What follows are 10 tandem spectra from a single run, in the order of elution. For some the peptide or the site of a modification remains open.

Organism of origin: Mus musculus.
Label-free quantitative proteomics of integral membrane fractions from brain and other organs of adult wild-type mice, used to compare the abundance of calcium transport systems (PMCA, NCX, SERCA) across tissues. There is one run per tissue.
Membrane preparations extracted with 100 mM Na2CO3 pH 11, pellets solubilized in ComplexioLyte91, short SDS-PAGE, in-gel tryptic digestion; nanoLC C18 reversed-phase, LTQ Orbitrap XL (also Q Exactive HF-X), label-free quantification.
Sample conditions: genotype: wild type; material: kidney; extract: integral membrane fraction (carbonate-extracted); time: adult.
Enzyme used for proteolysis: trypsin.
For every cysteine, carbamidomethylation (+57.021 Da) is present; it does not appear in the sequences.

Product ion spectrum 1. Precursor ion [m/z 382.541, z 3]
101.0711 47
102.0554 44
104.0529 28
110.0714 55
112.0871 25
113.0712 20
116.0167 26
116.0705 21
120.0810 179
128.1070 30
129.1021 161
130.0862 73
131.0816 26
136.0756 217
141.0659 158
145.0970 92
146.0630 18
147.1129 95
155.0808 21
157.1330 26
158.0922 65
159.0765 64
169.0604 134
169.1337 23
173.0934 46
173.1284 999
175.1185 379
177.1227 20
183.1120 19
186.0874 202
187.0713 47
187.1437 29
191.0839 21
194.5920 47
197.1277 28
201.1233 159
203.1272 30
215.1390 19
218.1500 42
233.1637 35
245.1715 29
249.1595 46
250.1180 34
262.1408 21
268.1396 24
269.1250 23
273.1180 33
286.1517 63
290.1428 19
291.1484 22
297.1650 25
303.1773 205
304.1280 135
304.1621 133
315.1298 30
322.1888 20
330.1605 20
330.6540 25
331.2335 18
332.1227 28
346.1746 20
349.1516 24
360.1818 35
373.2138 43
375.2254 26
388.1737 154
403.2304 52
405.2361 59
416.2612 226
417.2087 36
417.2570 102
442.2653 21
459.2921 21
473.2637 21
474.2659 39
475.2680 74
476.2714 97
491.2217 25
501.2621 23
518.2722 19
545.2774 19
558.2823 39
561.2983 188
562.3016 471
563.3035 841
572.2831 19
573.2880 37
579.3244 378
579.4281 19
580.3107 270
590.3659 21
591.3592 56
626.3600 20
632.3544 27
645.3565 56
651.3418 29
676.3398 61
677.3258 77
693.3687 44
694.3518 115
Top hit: RACLGEQLAK
Estimated probability: 90%
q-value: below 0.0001 | Protein match: Cytochrome P450 2J5 (Cyp2j5, O54749) | Residues: 445-454
Ion assignments: 129.1021 = y1-H2O | 201.1233 = y2-NH3 | 388.1737 = b3 | 147.1129 = y1 | 130.0862 = y1-NH3 | 645.3565 = y6 | 101.0711 = Q immonium | 194.5920 = b3^2 | 102.0554 = E immonium | 218.1500 = y2 | 558.2823 = b5 | 360.1818 = a3 | 112.0871 = R-NH3 immonium | 501.2621 = b4 | 459.2921 = y4 | 473.2637 = a4 | 442.2653 = y4-NH3 | 331.2335 = y3

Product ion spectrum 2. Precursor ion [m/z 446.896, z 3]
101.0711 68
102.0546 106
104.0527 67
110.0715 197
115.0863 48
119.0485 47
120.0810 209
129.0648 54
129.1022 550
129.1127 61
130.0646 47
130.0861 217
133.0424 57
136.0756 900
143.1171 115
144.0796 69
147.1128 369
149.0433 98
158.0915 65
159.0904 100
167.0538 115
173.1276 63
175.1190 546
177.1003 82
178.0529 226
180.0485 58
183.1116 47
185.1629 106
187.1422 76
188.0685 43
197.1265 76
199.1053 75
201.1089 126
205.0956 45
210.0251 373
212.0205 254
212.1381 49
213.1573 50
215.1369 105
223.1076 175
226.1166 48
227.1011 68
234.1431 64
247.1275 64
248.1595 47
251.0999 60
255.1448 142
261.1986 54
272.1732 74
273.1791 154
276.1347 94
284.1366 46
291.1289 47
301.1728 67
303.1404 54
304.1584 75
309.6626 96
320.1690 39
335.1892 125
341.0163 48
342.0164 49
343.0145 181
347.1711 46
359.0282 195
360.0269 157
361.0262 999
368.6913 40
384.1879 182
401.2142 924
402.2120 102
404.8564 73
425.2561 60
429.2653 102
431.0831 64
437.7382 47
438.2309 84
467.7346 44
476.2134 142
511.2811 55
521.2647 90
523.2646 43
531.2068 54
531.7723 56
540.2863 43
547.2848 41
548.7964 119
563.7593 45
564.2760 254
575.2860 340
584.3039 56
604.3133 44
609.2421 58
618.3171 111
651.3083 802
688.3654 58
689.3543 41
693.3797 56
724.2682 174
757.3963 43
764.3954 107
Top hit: M[+15.9949]KAEVLSYPER
Estimated probability: 99%
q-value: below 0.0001 | Protein match: Trehalase (Treh, Q9JLT2) | Residues: 139-149
Ion assignments: 401.2142 = y3 | 136.0756 = Y immonium | 651.3083 = y5 | 175.1190 = y1 | 575.2860 = b5 | 564.2760 = y4 | 384.1879 = y3-NH3 | 476.2134 = b4 | 201.1089 = y3^2 | 764.3954 = y6 | 102.0546 = E immonium | 276.1347 = b2 | 304.1584 = y2 | 104.0527 = M immonium | 158.0915 = y1-NH3 | 129.1127 = R immonium | 688.3654 = b6 | 511.2811 = b5-CH4SO | 212.1381 = b2-CH4SO | 347.1711 = b3 | 757.3963 = b7-H2O | 523.2646 = y9-H2O^2 | 547.2848 = a5
Likely interfering peptide: YRECDPWTSK (3+), giving 147.1128 = y1 | 234.1431 = y2 | 320.1690 = b2 | 335.1892 = y3 | 609.2421 = b4 | 618.3171 = y5 | 724.2682 = b5

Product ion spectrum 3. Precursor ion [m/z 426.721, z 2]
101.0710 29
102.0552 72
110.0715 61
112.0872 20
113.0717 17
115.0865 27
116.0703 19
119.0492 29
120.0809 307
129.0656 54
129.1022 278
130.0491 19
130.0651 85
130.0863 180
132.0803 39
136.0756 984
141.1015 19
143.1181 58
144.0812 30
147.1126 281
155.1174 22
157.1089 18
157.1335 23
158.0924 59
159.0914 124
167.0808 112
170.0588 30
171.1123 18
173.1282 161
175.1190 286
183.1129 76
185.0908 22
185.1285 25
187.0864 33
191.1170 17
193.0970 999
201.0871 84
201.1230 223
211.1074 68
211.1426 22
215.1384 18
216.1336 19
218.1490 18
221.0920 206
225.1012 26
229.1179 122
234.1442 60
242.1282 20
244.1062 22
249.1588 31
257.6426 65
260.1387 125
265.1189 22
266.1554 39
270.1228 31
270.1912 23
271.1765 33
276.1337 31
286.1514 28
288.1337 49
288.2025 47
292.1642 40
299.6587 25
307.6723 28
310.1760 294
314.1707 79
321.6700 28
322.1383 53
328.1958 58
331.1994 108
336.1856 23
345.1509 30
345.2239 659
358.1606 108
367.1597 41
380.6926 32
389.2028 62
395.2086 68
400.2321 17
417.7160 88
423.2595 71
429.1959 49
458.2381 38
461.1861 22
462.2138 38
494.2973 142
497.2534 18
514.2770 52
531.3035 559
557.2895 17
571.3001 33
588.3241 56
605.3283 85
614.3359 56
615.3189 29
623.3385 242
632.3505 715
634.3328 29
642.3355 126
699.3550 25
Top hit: GYTWGLR
Estimated probability: 99%
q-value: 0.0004
Ion assignments: 193.0970 = a2 | 136.0756 = Y immonium | 632.3505 = y5 | 345.2239 = y3 | 531.3035 = y4 | 175.1190 = y1 | 221.0920 = b2 | 260.1387 = internal TW-CO | 159.0914 = W immonium | 417.7160 = parent-H2O^2 | 257.6426 = y4-NH3^2 | 389.2028 = y6-H2O^2 | 158.0924 = y1-NH3 | 143.1181 = internal GL-CO | 328.1958 = y3-NH3 | 614.3359 = y5-H2O | 322.1383 = b3 | 514.2770 = y4-NH3 | 288.1337 = internal TW | 288.2025 = y2 | 266.1554 = y4^2 | 458.2381 = internal TWGL | 271.1765 = y2-NH3 | 270.1228 = internal TW-H2O | 615.3189 = y5-NH3 | 307.6723 = y5-H2O^2 | 270.1912 = y2-H2O | 244.1062 = internal WG | 265.1189 = internal YT | 112.0872 = R-NH3 immonium | 171.1123 = internal GL | 157.1089 = y1-H2O

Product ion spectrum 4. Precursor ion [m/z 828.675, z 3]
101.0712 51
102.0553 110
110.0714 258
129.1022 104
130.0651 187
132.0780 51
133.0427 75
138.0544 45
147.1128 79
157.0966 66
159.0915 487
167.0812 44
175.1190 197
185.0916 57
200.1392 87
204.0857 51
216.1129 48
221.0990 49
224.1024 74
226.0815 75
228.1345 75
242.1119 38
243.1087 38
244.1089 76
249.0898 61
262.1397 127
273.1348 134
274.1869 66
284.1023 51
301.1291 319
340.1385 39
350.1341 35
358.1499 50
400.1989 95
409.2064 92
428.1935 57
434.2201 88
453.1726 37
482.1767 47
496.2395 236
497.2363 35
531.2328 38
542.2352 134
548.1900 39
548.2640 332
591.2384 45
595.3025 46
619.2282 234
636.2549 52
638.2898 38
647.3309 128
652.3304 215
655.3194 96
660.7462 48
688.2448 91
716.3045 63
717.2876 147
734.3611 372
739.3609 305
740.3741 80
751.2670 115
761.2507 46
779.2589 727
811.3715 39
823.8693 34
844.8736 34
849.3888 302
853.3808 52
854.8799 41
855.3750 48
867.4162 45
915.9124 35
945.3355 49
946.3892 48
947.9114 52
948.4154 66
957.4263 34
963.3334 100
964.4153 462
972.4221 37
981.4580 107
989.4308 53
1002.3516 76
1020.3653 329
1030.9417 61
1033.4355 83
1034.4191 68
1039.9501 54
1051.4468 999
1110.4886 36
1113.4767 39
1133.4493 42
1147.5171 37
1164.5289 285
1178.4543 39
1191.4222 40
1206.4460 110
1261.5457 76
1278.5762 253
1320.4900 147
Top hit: HYSCACPSGWNLSDDSVNCVR
Estimated probability: 99%
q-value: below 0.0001 | Protein match: Low-density lipoprotein receptor-related protein 2 (Lrp2, A2ARV4) | Residues: 1723-1743
Ion assignments: 1051.4468 = y9 | 779.2589 = b6 | 159.0915 = W immonium | 964.4153 = y8 | 734.3611 = y6 | 548.2640 = y4 | 1020.3653 = b9 | 301.1291 = b2 | 849.3888 = y7 | 1164.5289 = y10 | 110.0714 = H immonium | 1278.5762 = y11 | 619.2282 = b5 | 175.1190 = y1 | 717.2876 = b12^2 | 1320.4900 = b11 | 273.1348 = a2 | 542.2352 = internal PSGWN | 647.3309 = y5 | 751.2670 = a6 | 1206.4460 = b10 | 655.3194 = internal PSGWNL | 434.2201 = y3 | 200.1392 = internal NL-CO | 1033.4355 = y9-H2O | 1261.5457 = y11-NH3 | 244.1089 = internal GW | 1002.3516 = b9-H2O | 228.1345 = internal NL | 133.0427 = C(cam) immonium | 224.1024 = internal PSG-H2O | 1034.4191 = y9-NH3 | 157.0966 = internal PS-CO | 274.1869 = y2 | 428.1935 = internal PSGW | 185.0916 = internal PS | 853.3808 = y15^2 | 358.1499 = internal GWN | 945.3355 = b8-H2O | 660.7462 = b11^2 | 216.1129 = internal GW-CO | 482.1767 = b8^2 | 761.2507 = b6-H2O | 591.2384 = a5 | 167.0812 = internal PS-H2O | 548.1900 = b4 | 1178.4543 = a10 | 531.2328 = y4-NH3 | 242.1119 = internal PSG | 844.8736 = y15-NH3^2

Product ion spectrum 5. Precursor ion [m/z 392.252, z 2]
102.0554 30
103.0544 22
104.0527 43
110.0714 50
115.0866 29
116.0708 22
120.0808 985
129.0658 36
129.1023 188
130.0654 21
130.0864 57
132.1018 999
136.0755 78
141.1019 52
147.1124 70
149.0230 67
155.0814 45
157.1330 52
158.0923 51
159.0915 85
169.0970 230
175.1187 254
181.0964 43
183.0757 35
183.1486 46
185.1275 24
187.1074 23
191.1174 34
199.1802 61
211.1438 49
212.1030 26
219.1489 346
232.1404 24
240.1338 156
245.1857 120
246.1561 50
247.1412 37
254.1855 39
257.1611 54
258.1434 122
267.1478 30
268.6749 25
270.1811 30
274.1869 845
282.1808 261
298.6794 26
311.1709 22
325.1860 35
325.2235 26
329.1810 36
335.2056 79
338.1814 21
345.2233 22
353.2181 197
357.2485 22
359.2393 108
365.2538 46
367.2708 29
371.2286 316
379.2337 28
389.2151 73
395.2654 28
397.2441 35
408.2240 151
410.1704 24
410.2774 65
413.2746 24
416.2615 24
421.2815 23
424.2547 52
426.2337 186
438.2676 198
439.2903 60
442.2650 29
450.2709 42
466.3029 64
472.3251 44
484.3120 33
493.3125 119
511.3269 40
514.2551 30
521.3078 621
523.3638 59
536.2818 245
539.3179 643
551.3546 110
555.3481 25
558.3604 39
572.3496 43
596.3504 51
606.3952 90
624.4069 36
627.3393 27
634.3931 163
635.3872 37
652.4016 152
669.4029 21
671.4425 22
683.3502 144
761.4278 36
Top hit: EKIPAIL
Estimated probability: 80%
Ion assignments: 132.1018 = y1 | 539.3179 = b5 | 521.3078 = b5-H2O | 371.2286 = b3 | 282.1808 = internal IPA | 353.2181 = b3-H2O | 634.3931 = b6-H2O | 240.1338 = b2-H2O | 652.4016 = b6 | 258.1434 = b2 | 245.1857 = y2 | 410.2774 = internal KIPA | 450.2709 = b4-H2O | 511.3269 = a5 | 624.4069 = a6 | 102.0554 = a1 | 395.2654 = y4-H2O | 413.2746 = y4

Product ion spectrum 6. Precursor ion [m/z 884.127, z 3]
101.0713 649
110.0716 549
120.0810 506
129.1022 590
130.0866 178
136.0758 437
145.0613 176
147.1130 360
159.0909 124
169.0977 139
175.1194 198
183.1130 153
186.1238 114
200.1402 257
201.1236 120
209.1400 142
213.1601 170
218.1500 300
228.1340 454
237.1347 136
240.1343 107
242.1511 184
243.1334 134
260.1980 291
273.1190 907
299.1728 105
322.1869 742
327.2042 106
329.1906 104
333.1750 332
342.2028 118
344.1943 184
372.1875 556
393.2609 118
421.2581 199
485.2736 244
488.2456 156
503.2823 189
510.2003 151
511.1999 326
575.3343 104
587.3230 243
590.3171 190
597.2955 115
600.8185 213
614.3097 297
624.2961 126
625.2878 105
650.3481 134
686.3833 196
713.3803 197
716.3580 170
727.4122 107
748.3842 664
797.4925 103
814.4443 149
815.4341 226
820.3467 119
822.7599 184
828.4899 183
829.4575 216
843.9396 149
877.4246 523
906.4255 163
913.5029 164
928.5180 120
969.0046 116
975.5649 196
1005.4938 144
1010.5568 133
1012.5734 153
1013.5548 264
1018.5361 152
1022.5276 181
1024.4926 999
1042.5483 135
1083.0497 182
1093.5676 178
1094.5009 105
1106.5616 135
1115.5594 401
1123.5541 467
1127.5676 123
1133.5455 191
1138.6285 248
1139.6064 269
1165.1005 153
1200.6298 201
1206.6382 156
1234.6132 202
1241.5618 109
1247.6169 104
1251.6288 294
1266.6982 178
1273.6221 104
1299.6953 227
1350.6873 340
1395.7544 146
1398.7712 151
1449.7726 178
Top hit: LAHVWLDEYKEQYFSLRPDLK
Estimated probability: 99%
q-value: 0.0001 | Protein match: Polypeptide N-acetylgalactosaminyltransferase 11 (Galnt11, Q921L8) | Residues: 402-422
Ion assignments: 322.1869 = b3 | 101.0713 = Q immonium | 129.1022 = y1-H2O | 110.0716 = H immonium | 120.0810 = F immonium | 136.0758 = Y immonium | 1115.5594 = y17^2 | 147.1130 = y1 | 260.1980 = y2 | 1138.6285 = y9 | 421.2581 = b4 | 975.5649 = y8 | 822.7599 = y19^3 | 828.4899 = y7 | 1022.5276 = y16^2 | 1266.6982 = y10 | 130.0866 = y1-NH3 | 1165.1005 = y18^2 | 843.9396 = y13^2 | 1395.7544 = y11 | 1106.5616 = y17-H2O^2 | 159.0909 = W immonium | 1127.5676 = b9 | 393.2609 = a4

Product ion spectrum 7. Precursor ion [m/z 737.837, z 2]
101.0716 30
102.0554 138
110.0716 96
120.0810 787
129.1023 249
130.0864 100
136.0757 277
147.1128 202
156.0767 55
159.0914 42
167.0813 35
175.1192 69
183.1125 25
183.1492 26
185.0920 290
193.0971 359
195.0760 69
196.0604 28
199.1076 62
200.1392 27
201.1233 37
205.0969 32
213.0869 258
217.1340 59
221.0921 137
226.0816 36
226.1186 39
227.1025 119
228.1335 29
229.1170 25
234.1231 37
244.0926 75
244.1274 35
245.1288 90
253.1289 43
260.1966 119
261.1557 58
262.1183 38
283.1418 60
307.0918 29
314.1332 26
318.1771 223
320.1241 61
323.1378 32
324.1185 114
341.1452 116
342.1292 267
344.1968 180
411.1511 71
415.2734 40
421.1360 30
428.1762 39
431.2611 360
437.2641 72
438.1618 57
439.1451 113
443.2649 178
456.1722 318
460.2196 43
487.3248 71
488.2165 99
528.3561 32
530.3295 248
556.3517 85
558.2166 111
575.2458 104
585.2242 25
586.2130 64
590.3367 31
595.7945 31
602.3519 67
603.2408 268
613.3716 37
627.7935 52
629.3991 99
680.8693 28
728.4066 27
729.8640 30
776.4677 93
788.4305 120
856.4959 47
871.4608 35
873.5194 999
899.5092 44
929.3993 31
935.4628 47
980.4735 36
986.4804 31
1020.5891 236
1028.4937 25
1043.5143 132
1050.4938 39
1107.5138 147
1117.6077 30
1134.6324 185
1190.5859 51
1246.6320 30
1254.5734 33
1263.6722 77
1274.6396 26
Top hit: GYFGDM[+15.9949]WDNILK
Estimated probability: 99%
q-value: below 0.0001 | Protein match: Fatty-acid amide hydrolase 1 (Faah, O08914) | Residues: 525-536
Ion assignments: 120.0810 = F immonium | 193.0971 = a2 | 136.0757 = Y immonium | 129.1023 = y1-H2O | 147.1128 = y1 | 1107.5138 = y9 | 221.0921 = b2 | 1043.5143 = y9-CH4SO | 788.4305 = y6 | 260.1966 = y2 | 130.0864 = y1-NH3 | 487.3248 = y4 | 602.3519 = y5 | 320.1241 = internal FGD | 627.7935 = y10^2 | 1190.5859 = y10-CH4SO | 935.4628 = y7 | 159.0914 = W immonium | 1050.4938 = y8 | 1254.5734 = y10 | 595.7945 = y10-CH4SO^2
Likely interfering peptide: DPENFPFVVLGNK (2+), giving 213.0869 = b2 | 261.1557 = y2 | 318.1771 = y3 | 342.1292 = b3 | 431.2611 = y4 | 456.1722 = b4 | 530.3295 = y5 | 603.2408 = b5 | 629.3991 = y6 | 776.4677 = y7 | 873.5194 = y8 | 1020.5891 = y9 | 1134.6324 = y10 | 1263.6722 = y11

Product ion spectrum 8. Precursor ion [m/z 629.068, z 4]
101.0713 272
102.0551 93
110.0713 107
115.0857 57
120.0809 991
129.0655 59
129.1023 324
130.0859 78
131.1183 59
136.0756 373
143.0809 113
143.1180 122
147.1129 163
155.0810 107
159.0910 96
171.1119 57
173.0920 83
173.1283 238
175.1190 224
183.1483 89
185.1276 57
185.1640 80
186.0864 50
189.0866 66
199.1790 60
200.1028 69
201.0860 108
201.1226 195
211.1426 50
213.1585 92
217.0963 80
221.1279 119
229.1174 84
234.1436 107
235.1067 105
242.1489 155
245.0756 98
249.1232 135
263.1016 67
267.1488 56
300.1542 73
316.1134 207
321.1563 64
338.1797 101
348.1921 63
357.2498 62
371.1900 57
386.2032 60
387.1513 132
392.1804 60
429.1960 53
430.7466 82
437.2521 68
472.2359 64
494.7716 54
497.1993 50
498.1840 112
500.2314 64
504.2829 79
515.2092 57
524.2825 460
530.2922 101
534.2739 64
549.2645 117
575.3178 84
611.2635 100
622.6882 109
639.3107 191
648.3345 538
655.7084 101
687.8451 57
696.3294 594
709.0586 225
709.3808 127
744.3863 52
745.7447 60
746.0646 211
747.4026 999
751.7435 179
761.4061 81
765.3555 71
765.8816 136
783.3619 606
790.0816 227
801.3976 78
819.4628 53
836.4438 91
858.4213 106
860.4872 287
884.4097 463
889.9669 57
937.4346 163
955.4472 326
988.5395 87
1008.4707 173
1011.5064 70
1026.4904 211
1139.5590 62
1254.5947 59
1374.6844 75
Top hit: KQEYVVIQAAEDLAATSGDSVYR
Estimated probability: 99%
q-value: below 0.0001 | Protein match: Glutamyl aminopeptidase (Enpep, P16406) | Residues: 157-179
Ion assignments: 747.4026 = b6 | 120.0809 = b2-H2O^2 | 783.3619 = y7 | 696.3294 = y6 | 648.3345 = b5 | 884.4097 = y8 | 524.2825 = y4 | 136.0756 = Y immonium | 955.4472 = y9 | 860.4872 = b7 | 101.0713 = Q immonium | 175.1190 = y1 | 1026.4904 = y10 | 316.1134 = internal AED | 201.1226 = internal DL-CO | 639.3107 = y5 | 1008.4707 = y10-H2O | 937.4346 = y9-H2O | 242.1489 = internal IQ | 387.1513 = internal AAED | 549.2645 = b4 | 143.0809 = internal AA | 201.0860 = internal AE | 155.0810 = internal AT-H2O | 530.2922 = b9^2 | 338.1797 = y2 | 245.0756 = internal ED | 102.0551 = E immonium | 213.1585 = internal VI | 988.5395 = b8 | 229.1174 = internal DL | 173.0920 = internal AT | 430.7466 = b7^2 | 185.1640 = internal VI-CO | 1374.6844 = b12 | 300.1542 = internal DLA | 765.3555 = y7-H2O | 200.1028 = internal QA | 437.2521 = y3 | 189.0866 = internal TS | 321.1563 = y2-NH3 | 1139.5590 = y11 | 392.1804 = y7^2 | 386.2032 = b3 | 1254.5947 = y12 | 371.1900 = internal DLAA | 687.8451 = b12^2 | 115.0857 = internal AA-CO | 185.1276 = internal LA | 494.7716 = b8^2 | 429.1960 = internal AEDL | 744.3863 = b13^2

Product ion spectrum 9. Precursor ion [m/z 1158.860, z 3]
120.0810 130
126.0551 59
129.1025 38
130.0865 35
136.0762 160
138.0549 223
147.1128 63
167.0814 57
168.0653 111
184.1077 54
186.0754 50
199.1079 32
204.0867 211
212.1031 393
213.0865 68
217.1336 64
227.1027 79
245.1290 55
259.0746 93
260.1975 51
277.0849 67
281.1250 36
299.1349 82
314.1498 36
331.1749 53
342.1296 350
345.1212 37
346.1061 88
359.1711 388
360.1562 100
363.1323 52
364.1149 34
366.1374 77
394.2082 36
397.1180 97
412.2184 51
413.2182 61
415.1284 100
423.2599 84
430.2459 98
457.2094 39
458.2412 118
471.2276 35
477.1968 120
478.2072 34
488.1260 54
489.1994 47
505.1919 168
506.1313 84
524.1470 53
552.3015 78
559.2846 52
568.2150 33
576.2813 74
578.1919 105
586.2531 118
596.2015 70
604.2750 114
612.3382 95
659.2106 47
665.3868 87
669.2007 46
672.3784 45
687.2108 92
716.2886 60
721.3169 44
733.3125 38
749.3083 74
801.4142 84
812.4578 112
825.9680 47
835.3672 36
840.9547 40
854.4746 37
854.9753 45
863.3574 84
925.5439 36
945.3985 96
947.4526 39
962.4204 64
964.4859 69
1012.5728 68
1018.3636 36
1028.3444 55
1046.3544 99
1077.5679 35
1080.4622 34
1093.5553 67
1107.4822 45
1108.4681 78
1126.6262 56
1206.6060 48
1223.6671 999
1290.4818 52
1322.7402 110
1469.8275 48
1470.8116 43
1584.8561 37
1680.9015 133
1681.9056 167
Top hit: EM[+15.9949]SCYPDFPFPEDYPNFVPNSLFLEYLK
Estimated probability: 99%
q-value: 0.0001 | Protein match: Flavin-containing monooxygenase 1 (Fmo1, P50285) | Residues: 65-92
Ion assignments: 1223.6671 = y10 | 359.1711 = internal PNF | 342.1296 = internal PED | 505.1919 = internal PEDY | 1681.9056 = y14 M+1 | 136.0762 = Y immonium | 1680.9015 = y14 | 120.0810 = F immonium | 586.2531 = internal PFPED | 458.2412 = internal PNFV | 604.2750 = internal PDFPF | 812.4578 = y6 | 1322.7402 = y11 | 360.1562 = internal PDF | 1046.3544 = b8 | 612.3382 = y10^2 | 259.0746 = b2-H2O | 687.2108 = b5 | 346.1061 = b3-H2O | 665.3868 = y5 | 423.2599 = y3 | 506.1313 = b4-H2O | 299.1349 = internal PNS | 552.3015 = y4 | 213.0865 = b2-CH4SO | 1012.5728 = y8 | 277.0849 = b2 | 147.1128 = y1 | 716.2886 = internal PEDYPN | 1126.6262 = y9 | 1028.3444 = b8-H2O | 524.1470 = b4 | 559.2846 = internal PNSLF | 1290.4818 = b10 | 412.2184 = internal PNSL | 260.1975 = y2 | 1206.6060 = y20-NH3^2 | 489.1994 = internal FPED | 669.2007 = b5-H2O | 840.9547 = y14^2 | 457.2094 = internal PDFP | 129.1025 = y1-H2O | 925.5439 = y7 | 281.1250 = internal PNS-H2O | 1018.3636 = a8 | 130.0865 = y1-NH3 | 471.2276 = internal PFPE | 364.1149 = b3

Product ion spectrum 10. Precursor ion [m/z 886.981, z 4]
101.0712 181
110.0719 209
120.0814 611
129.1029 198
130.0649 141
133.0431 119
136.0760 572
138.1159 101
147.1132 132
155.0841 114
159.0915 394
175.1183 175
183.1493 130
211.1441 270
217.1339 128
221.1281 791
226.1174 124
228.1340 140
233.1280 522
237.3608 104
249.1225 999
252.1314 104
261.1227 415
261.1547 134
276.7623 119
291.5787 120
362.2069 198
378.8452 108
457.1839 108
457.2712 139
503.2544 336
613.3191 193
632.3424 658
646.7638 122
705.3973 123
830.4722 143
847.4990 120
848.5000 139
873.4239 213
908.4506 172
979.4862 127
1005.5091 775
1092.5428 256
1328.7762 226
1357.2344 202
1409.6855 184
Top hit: TFIPYPLPLFVYSWIGKLFGLSPFEPWTTK
Estimated probability: 90%
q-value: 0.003 | Protein match: NADH dehydrogenase [ubiquinone] 1 alpha subcomplex subunit 9, mitochondrial (Ndufa9, Q9DC69) | Residues: 287-316
Ion assignments: 249.1225 = b2 | 221.1281 = a2 | 1005.5091 = y8 | 632.3424 = y5 | 120.0814 = F immonium | 136.0760 = Y immonium | 233.1280 = internal PY-CO | 261.1227 = internal PY | 159.0915 = W immonium | 503.2544 = y8^2 | 211.1441 = internal IP | 1092.5428 = y9 | 1357.2344 = y23^2 | 129.1029 = y1-H2O | 362.2069 = b3 | 1409.6855 = y12 | 908.4506 = y7 | 147.1132 = y1 | 183.1493 = internal IP-CO